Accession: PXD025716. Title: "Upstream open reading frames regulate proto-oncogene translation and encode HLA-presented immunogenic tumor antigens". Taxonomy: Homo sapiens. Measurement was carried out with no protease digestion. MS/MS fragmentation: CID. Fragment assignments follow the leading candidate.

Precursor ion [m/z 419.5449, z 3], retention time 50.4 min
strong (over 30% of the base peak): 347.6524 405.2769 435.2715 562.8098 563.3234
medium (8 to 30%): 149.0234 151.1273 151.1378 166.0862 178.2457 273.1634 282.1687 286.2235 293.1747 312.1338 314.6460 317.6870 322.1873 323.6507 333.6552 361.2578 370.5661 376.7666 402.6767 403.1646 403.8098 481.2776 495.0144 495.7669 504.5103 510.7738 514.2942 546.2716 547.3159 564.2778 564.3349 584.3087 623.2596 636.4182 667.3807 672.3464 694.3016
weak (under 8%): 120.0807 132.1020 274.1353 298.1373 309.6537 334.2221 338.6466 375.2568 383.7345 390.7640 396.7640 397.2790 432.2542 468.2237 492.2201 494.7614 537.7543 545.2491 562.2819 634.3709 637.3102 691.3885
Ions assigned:
120.08	imm. F
166.09	y1
282.17	y4++
312.13	b5++
317.69	y5++
322.19	y2
338.65	b6-H2O++
347.65	b6++
402.68	b7-H2O++
403.16	b7-NH3++
435.27	y3
468.22	b8++
492.22	b4
546.27	b9++
623.26	b5
634.37	y5
694.30	b6
Call: GRYDMAQLRF, probability 0.99
Mods: none; Precursor error: -0.2 ppm; Matched intensity: 31%; Residues the ladder does not order: G1-D4